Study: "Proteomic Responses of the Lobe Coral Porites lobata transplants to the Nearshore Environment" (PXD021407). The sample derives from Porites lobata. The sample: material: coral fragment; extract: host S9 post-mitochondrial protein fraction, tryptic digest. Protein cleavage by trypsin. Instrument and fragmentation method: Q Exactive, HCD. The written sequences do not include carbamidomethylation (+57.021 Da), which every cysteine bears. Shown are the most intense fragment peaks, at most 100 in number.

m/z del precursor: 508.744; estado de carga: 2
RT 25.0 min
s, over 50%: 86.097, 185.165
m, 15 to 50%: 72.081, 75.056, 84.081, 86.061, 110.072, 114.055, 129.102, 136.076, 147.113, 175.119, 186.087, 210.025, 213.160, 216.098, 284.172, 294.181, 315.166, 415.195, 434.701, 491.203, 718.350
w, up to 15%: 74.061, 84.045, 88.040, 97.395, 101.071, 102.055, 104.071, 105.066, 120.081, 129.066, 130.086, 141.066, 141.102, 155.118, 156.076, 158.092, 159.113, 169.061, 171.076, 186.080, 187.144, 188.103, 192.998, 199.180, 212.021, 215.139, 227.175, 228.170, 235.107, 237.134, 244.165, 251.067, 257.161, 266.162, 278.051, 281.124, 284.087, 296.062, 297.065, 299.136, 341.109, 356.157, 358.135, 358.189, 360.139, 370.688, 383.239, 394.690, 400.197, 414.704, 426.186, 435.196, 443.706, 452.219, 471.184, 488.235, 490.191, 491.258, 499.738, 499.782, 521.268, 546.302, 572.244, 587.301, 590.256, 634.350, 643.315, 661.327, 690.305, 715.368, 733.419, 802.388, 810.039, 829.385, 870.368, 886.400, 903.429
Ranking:
#1 [Acetyl]-AGQGDYVHK	99%
Mods: acetylation on the N-terminus
Formula: C44H65N13O15
Calculated mass: 1015.4723 Da
Explained intensity: 40%
Protein: Uncharacterized protein (PLOB_00044706, A0ABN8PKG7)
Species: Porites lobata
Measured neutral mass: 1015.473 Da
Residues the ladder does not order: none
Peak labels:
72.08 imm V
84.05 imm Q-NH3
84.08 imm K-NH3
86.06 a1
88.04 imm D
101.07 imm Q
110.07 imm H
114.06 b1
129.10 y1-H2O
130.09 y1-NH3
136.08 imm Y
147.11 y1
171.08 b2
266.16 y2-H2O
281.12 b3-H2O
284.17 y2
299.14 b3
356.16 b4
358.14 internal GQGD
383.24 y3
400.20 internal YVH
414.70 y7-H2O++
415.20 y7-NH3++
443.71 y8-NH3++
452.22 y8++
471.18 b5
499.74 precursor-H2O++
546.30 y4
643.32 y5-H2O
661.33 y5
718.35 y6
829.39 y7-NH3
870.37 b8
886.40 y8-NH3
903.43 y8